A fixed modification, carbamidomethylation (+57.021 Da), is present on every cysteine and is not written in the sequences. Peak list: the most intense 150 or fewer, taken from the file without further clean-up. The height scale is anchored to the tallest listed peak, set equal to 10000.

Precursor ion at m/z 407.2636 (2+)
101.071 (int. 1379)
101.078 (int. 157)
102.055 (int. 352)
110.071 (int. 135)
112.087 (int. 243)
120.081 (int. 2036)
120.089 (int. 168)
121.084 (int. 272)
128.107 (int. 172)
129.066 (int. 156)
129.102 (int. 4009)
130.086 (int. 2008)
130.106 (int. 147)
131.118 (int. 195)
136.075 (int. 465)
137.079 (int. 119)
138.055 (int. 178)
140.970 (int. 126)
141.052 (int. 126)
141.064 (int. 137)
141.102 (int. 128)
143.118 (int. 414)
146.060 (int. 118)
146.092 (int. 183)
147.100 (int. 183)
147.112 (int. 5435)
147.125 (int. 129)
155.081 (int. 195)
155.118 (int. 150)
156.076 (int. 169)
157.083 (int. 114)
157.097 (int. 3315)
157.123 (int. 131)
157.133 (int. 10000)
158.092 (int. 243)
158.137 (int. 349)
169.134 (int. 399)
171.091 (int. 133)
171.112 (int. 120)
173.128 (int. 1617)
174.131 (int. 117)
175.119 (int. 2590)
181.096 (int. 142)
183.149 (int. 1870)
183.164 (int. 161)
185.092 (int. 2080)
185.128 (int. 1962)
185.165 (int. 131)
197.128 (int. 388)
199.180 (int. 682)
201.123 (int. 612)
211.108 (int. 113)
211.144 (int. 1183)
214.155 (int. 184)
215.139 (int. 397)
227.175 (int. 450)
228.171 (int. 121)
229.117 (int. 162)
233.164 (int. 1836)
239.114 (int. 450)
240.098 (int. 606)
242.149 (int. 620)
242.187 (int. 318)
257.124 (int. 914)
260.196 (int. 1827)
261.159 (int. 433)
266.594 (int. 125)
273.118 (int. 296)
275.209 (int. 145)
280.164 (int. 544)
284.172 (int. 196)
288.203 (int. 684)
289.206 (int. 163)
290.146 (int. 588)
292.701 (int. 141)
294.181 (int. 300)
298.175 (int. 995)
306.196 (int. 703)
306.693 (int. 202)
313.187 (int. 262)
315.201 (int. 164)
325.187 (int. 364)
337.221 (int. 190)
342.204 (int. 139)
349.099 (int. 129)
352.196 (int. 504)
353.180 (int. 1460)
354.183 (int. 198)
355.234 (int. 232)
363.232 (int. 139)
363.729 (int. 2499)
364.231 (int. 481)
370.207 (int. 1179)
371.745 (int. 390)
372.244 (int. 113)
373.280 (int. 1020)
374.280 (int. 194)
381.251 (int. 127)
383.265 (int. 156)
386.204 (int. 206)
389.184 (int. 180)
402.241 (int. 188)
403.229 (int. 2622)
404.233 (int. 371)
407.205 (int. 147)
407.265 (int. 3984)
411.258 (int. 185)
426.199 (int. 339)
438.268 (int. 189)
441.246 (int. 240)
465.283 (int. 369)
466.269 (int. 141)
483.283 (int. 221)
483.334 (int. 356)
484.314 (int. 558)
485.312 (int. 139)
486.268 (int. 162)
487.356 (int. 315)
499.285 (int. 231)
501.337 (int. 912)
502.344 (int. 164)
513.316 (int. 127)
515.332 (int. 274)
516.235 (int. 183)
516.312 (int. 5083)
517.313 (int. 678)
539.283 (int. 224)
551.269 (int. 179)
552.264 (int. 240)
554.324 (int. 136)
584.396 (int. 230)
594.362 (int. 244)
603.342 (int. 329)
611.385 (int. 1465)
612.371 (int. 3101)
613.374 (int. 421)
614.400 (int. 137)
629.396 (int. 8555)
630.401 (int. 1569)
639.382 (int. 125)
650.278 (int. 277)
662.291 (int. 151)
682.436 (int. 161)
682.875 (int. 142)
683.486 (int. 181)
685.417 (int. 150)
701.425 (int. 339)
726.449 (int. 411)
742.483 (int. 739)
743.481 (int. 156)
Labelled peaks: {"157.133": "a2", "629.396": "y5", "147.112": "y1", "129.102": "y1-H2O", "407.265": "prec++", "612.371": "y5-NH3", "130.086": "y1-NH3", "185.128": "b2", "260.196": "y2", "630.401": "y5 13C", "101.071": "imm(Q)", "370.207": "int. LQQ", "373.280": "y3", "501.337": "y4", "742.483": "y6", "484.314": "y4-NH3", "613.374": "y5-NH3 13C", "371.745": "y6++", "158.137": "a2 13C", "242.187": "y2-H2O", "313.187": "b3", "441.246": "b4", "355.234": "int. QLL", "374.280": "y3 13C", "502.344": "y4 13C", "315.201": "y5++", "743.481": "y6 13C", "130.106": "y1-H2O 13C", "363.232": "y6-NH3++", "554.324": "b5", "372.244": "y6++ 13C"}
Candidate peptides:
1) ALQQLLK - very high
Mods: none | Calculated mass: 812.5120 Da | Error: +0.8 ppm | Intensity explained: 47% | Bond coverage: 6 of 6 | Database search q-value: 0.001 | Species: Marchantia polymorpha | Order not fixed by the main ion series: none

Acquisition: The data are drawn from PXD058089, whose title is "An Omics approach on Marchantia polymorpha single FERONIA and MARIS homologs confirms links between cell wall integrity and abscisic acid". The sample was taken from Marchantia polymorpha. Sample details: run type: fraction series; material: thallus with rhizoids; pooled conditions: Tak-1, Tak-2, Mpfer-1, Mpmri-1; extract: strong cation exchange fractionation; fraction: SCX fraction 7. Cleavage enzyme: trypsin. MS2 spectra: HCD, acquired on Q Exactive Plus.